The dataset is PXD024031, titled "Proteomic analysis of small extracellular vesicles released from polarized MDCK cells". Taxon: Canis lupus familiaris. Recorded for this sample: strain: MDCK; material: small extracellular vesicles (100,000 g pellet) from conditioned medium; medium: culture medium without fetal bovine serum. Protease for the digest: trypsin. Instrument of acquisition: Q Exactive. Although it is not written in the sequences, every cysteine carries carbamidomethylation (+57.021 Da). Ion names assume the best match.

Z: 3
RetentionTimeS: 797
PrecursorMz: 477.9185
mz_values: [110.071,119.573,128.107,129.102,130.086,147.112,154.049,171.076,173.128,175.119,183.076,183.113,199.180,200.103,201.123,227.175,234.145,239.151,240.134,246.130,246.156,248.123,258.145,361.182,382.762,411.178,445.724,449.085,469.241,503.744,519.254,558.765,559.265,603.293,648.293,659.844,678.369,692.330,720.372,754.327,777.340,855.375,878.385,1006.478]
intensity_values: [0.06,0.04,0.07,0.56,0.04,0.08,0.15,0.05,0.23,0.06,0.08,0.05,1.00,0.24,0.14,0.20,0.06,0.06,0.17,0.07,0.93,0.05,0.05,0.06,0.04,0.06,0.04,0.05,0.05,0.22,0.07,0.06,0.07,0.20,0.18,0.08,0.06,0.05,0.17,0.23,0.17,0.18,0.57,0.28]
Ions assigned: 175.119 y1, 199.180 a2, 200.103 internal AQ, 227.175 b2, 246.156 y2, 361.182 y3, 503.744 y9++, 519.254 y5, 558.765 y10-H2O++, 559.265 y10-NH3++, 603.293 y11++, 648.293 y6, 777.340 y7, 878.385 y8, 1006.478 y9
Best match: LIAQKTEESADAR 0.99
Modifications: none; Molecular formula: C59H102N18O23; Error: -2.0 ppm; Share of listed intensity explained: 59%; Cleavages seen: 9 of 12; Stretches of unproven order: A3-Q4, S9-A10